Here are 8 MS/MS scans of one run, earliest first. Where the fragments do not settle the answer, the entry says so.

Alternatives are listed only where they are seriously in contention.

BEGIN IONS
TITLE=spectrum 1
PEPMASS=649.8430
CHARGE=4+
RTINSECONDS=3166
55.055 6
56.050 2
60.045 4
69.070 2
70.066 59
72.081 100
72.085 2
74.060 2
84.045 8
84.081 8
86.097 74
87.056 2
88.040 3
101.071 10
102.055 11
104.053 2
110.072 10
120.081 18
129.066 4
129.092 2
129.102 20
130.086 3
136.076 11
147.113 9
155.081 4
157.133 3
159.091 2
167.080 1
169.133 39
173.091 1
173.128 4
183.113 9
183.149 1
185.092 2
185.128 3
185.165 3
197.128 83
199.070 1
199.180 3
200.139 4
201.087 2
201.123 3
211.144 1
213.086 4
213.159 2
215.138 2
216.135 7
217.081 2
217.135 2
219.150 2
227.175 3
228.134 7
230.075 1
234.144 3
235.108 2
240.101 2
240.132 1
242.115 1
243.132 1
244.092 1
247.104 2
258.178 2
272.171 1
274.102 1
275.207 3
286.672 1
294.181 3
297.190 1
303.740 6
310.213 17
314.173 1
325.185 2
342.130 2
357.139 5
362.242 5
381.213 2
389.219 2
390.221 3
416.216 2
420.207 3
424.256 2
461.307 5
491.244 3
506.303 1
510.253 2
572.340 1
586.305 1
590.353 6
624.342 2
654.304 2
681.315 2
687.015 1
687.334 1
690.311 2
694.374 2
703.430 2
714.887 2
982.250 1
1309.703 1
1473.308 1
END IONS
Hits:
1. AGVPVIPGSDGYIHNVDEAIEVSKK picked at isotope +2 - probable, 90%
Modified residues: none
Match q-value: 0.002
What each peak is:
- y1, 147.113
- y1++, 74.060
- y2, 275.207
- y3, 362.242
- y4, 461.307
- y5, 590.353
- y6, 703.430
- b2, 129.066
- b3, 228.134
- b4, 325.185
- b5, 424.256
- y1-H2O, 129.102
- y1-NH3, 130.086
- y2-NH3, 258.178
- y5-H2O, 572.340
- y5-H2O++, 286.672
- a2, 101.071
- a3, 200.139
- a4, 297.190
- internal-PG, 155.081
- internal-AI-CO, 157.133
- internal-VP-CO, 169.133
- internal-EA-CO, 173.091
- internal-IP-CO, 183.149
- internal-AI, 185.128
- internal-VI-CO, 185.165
- internal-VP, 197.128
- internal-EA, 201.087
- internal-IP, 211.144
- internal-VI, 213.159
- internal-IE-CO, 215.138
- internal-SK, 216.135
- internal-PGS, 242.115
- internal-IE, 243.132
- internal-PVI, 310.213
- internal-EAI, 314.173
- internal-PGSD, 357.139
- S immonium, 60.045
- P immonium, 70.066
- V immonium, 72.081
- E-H2O immonium, 84.045
- K-NH3 immonium, 84.081
- L/I immonium, 86.097
- N immonium, 87.056
- D immonium, 88.040
- E immonium, 102.055
- H immonium, 110.072
- Y immonium, 136.076

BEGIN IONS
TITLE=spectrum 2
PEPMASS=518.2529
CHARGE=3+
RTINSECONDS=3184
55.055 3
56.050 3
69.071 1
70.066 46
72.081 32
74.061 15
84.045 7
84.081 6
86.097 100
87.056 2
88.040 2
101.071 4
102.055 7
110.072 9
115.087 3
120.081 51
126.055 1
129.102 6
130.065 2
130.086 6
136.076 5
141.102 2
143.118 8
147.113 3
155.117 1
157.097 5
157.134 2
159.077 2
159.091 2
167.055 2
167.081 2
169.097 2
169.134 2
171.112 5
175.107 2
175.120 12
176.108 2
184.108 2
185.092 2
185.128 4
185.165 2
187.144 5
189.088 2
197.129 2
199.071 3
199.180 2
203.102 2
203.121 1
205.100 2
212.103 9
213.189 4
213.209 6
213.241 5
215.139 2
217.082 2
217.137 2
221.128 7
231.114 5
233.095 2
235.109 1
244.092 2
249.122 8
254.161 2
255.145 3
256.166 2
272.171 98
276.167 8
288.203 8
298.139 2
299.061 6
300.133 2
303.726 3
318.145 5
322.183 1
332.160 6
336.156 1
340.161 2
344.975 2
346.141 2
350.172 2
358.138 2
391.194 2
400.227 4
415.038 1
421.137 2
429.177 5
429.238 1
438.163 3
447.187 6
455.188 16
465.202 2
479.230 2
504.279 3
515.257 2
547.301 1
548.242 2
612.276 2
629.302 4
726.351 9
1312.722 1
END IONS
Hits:
1. ESFTFTLPNQDPR picked at isotope +1 - confident, 99%
Modified residues: none
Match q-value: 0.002
What each peak is:
- y1, 175.120
- y2, 272.171
- y4, 515.257
- y5, 629.302
- y6, 726.351
- b2, 217.082
- b4, 465.202
- b5, 612.276
- y2-H2O, 254.161
- y2-NH3, 255.145
- y4-H2O++, 249.122
- b2-H2O, 199.071
- b3-H2O, 346.141
- b4-H2O, 447.187
- a1, 102.055
- a2, 189.088
- a3, 336.156
- internal-PN-CO, 184.108
- internal-TL-CO, 187.144
- internal-TL-H2O, 197.129
- internal-PN, 212.103
- internal-TL, 215.139
- internal-SF, 235.109
- internal-QD, 244.092
- internal-TFT-H2O, 332.160
- internal-PNQ, 340.161
- internal-TFT, 350.172
- internal-NQD, 358.138
- internal-PNQD, 455.188
- P immonium, 70.066
- T immonium, 74.061
- E-H2O immonium, 84.045
- L/I immonium, 86.097
- N immonium, 87.056
- D immonium, 88.040
- Q immonium, 101.071
- F immonium, 120.081

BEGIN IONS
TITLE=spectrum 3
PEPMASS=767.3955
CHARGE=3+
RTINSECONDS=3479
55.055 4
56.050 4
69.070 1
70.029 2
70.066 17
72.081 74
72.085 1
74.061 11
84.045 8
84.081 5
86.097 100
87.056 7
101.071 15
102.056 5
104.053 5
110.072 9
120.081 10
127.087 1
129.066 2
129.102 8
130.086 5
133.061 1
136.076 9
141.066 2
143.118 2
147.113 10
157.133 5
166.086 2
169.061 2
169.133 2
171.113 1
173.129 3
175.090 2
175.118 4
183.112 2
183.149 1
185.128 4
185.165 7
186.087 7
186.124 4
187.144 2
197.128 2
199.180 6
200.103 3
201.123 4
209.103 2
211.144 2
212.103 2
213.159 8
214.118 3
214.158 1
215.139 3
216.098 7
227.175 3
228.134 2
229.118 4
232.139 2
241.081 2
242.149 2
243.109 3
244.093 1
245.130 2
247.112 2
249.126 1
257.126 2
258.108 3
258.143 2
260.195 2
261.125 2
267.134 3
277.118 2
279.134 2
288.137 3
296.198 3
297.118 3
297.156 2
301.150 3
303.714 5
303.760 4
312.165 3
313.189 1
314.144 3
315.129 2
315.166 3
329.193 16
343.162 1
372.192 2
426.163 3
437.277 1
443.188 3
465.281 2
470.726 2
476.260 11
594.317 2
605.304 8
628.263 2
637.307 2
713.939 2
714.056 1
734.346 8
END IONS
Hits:
1. ANQEGQAQLVLVTNVEEFPGR picked at isotope +1 - confident, 98%
Modified residues: none
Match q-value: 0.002
What each peak is:
- y1, 175.118
- y2, 232.139
- y3, 329.193
- y4, 476.260
- y5, 605.304
- y6, 734.346
- b2, 186.087
- b3, 314.144
- b4, 443.188
- b6, 628.263
- y3-NH3, 312.165
- b2-NH3, 169.061
- b3-NH3, 297.118
- b4-NH3, 426.163
- internal-VT-CO, 173.129
- internal-VT-H2O, 183.112
- internal-LV-CO, 185.165
- internal-NV-CO, 186.124
- internal-QA, 200.103
- internal-VT, 201.123
- internal-LV, 213.159
- internal-NV, 214.118
- internal-TN, 216.098
- internal-VE, 229.118
- internal-QL, 242.149
- internal-NQ, 243.109
- internal-GQA, 257.126
- internal-QE, 258.108
- internal-EF, 277.118
- internal-VTN-H2O, 297.156
- internal-AQL, 313.189
- internal-QEG, 315.129
- internal-VTN, 315.166
- internal-NVE, 343.162
- P immonium, 70.066
- V immonium, 72.081
- T immonium, 74.061
- E-H2O immonium, 84.045
- L/I immonium, 86.097
- N immonium, 87.056
- Q immonium, 101.071
- E immonium, 102.056
- F immonium, 120.081

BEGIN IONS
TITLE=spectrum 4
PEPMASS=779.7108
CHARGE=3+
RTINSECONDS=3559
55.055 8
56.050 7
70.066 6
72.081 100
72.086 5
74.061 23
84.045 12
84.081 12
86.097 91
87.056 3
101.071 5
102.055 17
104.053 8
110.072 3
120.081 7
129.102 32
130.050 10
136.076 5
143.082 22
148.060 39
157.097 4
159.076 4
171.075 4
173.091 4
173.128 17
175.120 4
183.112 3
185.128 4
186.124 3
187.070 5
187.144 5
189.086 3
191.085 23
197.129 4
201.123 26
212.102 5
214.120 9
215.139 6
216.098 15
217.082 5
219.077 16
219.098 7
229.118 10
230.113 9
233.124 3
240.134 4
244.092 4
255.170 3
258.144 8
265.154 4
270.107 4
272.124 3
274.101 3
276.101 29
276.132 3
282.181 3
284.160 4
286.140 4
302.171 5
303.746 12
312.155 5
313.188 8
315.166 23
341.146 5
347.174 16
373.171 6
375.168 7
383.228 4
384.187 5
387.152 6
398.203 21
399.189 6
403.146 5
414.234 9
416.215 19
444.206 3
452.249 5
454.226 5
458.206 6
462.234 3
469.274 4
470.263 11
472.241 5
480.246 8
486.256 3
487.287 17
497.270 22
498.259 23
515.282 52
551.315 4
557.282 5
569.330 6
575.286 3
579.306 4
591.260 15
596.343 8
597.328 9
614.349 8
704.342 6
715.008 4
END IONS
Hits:
1. SMGVTVDGVDLTVEGTAIKEDAE picked at isotope +1 - likely, 70%
What each peak is:
- y1, 148.060
- y2, 219.098
- y5, 591.260
- y6, 704.342
- b2, 219.077
- b3, 276.101
- b4, 375.168
- b6, 575.286
- y1-H2O, 130.050
- b5-H2O, 458.206
- b6-H2O, 557.282
- a2, 191.085
- a4, 347.174
- internal-GTA-H2O, 212.102
- internal-GTA, 230.113
- internal-GVT-H2O, 240.134
- internal-GVT, 258.144
- internal-VDG, 272.124
- internal-VEG, 286.140
- internal-KED, 373.171
- internal-DGVD, 387.152
- internal-KEDA, 444.206
- internal-IKED, 486.256
- V immonium, 72.081
- T immonium, 74.061
- E-H2O immonium, 84.045
- K-NH3 immonium, 84.081
- L/I immonium, 86.097
- E immonium, 102.055
- M immonium, 104.053

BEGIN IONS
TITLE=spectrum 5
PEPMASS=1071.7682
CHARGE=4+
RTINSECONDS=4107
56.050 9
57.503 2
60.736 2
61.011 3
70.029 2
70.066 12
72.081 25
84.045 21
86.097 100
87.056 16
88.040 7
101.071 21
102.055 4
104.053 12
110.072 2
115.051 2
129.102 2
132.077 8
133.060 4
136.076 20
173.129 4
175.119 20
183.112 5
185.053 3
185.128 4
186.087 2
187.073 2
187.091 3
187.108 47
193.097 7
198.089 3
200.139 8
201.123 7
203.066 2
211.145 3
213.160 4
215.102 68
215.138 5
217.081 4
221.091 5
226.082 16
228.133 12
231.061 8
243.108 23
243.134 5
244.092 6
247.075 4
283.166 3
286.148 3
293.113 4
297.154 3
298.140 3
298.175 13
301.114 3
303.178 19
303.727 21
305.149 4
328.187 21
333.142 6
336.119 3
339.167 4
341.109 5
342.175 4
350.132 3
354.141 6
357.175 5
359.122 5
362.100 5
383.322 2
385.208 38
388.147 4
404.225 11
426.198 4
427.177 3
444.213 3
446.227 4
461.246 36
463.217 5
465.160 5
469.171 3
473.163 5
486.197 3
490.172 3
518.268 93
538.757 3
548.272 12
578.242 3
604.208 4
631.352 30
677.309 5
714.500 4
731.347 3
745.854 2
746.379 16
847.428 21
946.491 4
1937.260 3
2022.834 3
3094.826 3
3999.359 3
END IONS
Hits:
1. DVLGYEDANSIELNPETTHPIIALMDDQNQVTDLGGTQR picked at isotope +1 - probable, 85%
Modified residues: none
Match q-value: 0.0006
Taxon: Fructobacillus tropaeoli
What each peak is:
- y1, 175.119
- y2, 303.178
- y3, 404.225
- y4, 461.246
- y5, 518.268
- y6, 631.352
- y7, 746.379
- y8, 847.428
- y9, 946.491
- b2, 215.102
- b3, 328.187
- b4, 385.208
- b5, 548.272
- b6, 677.309
- y2-NH3, 286.148
- a1, 88.040
- a2, 187.108
- internal-GG, 115.051
- internal-SI-CO, 173.129
- internal-SI-H2O, 183.112
- internal-IA, 185.128
- internal-AN, 186.087
- internal-DA, 187.073
- internal-GY-CO, 193.097
- internal-LN-CO, 200.139
- internal-SI, 201.123
- internal-DD-CO, 203.066
- internal-PI, 211.145
- internal-VL, 213.160
- internal-IE-CO, 215.138
- internal-TD, 217.081
- internal-GY, 221.091
- internal-LN, 228.133
- internal-DD, 231.061
- internal-QN, 243.108
- internal-IE, 243.134
- internal-DQ, 244.092
- internal-MD, 247.075
- internal-YE, 293.113
- internal-DAN, 301.114
- internal-ELN-H2O, 339.167
- internal-NQV, 342.175
- internal-GYE, 350.132
- internal-ELN, 357.175
- internal-DDQ, 359.122
- internal-MDD, 362.100
- internal-DANS, 388.147
- internal-LGYE, 463.217
- internal-GYED, 465.160
- internal-DDQN, 473.163
- internal-DQNQ, 486.197
- P immonium, 70.066
- V immonium, 72.081
- E-H2O immonium, 84.045
- L/I immonium, 86.097
- N immonium, 87.056
- Q immonium, 101.071
- E immonium, 102.055
- M immonium, 104.053
- H immonium, 110.072
- Y immonium, 136.076

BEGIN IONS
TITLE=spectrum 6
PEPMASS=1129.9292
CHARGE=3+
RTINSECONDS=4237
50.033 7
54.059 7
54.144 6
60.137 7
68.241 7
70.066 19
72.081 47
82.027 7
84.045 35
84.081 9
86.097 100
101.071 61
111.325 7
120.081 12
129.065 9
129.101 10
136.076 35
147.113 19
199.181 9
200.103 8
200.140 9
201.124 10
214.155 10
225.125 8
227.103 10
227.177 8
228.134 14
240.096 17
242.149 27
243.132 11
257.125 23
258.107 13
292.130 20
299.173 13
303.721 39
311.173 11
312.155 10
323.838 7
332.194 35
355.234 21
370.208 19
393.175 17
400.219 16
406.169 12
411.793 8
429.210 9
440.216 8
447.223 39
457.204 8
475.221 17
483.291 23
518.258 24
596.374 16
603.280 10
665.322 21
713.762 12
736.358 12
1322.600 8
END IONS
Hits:
1. ILQQLSQQSIEQVGAATGLQISDLQAFADGQK picked at isotope +2 - probable, 90%
Modified residues: none
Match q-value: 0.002
Taxon: Fructobacillus tropaeoli
What each peak is:
- y1, 147.113
- y3, 332.194
- y4, 447.223
- y5, 518.258
- y6, 665.322
- y7, 736.358
- b2, 227.177
- b3, 355.234
- b4, 483.291
- b5, 596.374
- y1-H2O, 129.101
- y4-H2O, 429.210
- a2, 199.181
- internal-GAA, 200.103
- internal-VGA, 228.134
- internal-GLQ, 299.173
- internal-LQQ, 370.208
- internal-TGLQ, 400.219
- V immonium, 72.081
- E-H2O immonium, 84.045
- K-NH3 immonium, 84.081
- L/I immonium, 86.097
- Q immonium, 101.071
- F immonium, 120.081

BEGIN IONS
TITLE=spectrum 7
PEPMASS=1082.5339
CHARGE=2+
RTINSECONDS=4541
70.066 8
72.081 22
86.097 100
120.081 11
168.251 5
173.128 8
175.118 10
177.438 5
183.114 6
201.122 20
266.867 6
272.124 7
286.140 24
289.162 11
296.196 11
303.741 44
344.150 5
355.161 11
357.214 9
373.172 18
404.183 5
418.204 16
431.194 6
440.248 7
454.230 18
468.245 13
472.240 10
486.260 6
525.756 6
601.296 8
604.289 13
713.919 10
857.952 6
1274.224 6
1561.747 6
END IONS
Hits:
1. LSLGDVFSLEELQEWENR - probable, 90%
Modified residues: none
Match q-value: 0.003
Taxon: Fructobacillus tropaeoli
What each peak is:
- y1, 175.118
- y2, 289.162
- y3, 418.204
- y4, 604.289
- b2, 201.122
- b5, 486.260
- y12-H2O, 1561.747
- b2-H2O, 183.114
- b3-H2O, 296.196
- b5-H2O, 468.245
- a2, 173.128
- internal-GDV, 272.124
- internal-LGD, 286.140
- internal-SLGD, 373.172
- V immonium, 72.081
- L/I immonium, 86.097
- F immonium, 120.081

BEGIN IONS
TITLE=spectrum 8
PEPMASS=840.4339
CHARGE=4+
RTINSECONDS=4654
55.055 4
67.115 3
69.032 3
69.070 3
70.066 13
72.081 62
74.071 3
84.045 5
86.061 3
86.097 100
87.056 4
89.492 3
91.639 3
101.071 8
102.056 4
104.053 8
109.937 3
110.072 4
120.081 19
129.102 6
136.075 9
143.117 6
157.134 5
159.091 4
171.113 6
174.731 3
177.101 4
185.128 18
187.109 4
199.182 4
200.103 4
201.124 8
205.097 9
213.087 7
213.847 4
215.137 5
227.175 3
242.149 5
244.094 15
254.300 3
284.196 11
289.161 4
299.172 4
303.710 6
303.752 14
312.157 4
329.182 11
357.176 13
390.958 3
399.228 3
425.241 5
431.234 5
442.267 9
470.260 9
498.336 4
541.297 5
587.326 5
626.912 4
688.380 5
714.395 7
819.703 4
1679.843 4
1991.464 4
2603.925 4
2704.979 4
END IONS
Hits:
1. ALVVDTFTTTLAGAVGTSNTTTFIESATGVAAGGR picked at isotope +1 - possible, 50%
2. ALVVDTFTTTLAGAVGTSN[Deamidated]TTTFIESATGVAAGGR - unlikely, 10%
What each peak is (best match):
- y3, 289.161
- y5, 431.234
- y7, 587.326
- y8, 688.380
- b2, 185.128
- b3, 284.196
- a2, 157.134
- internal-AV-CO, 143.117
- internal-AV, 171.113
- internal-AGA, 200.103
- internal-TL, 215.137
- internal-LAG, 242.149
- internal-AGAV, 299.172
- internal-AVGT, 329.182
- V immonium, 72.081
- E-H2O immonium, 84.045
- L/I immonium, 86.097
- N immonium, 87.056
- E immonium, 102.056
- F immonium, 120.081

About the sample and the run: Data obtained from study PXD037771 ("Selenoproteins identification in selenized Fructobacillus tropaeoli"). The biological source of the sample is Fructobacillus tropaeoli. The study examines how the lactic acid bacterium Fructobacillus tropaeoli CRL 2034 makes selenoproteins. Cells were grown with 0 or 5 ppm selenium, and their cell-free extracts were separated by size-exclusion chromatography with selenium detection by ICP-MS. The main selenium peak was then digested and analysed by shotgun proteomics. The sample: strain: CRL 2034; material: cell-free extract; medium: MRSf; time: 24 h growth; extract: size-exclusion chromatography selenium peak fraction, trypsin digest. Protein digestion was performed with trypsin. Acquisition details: instrument Q Exactive HF, fragmentation HCD.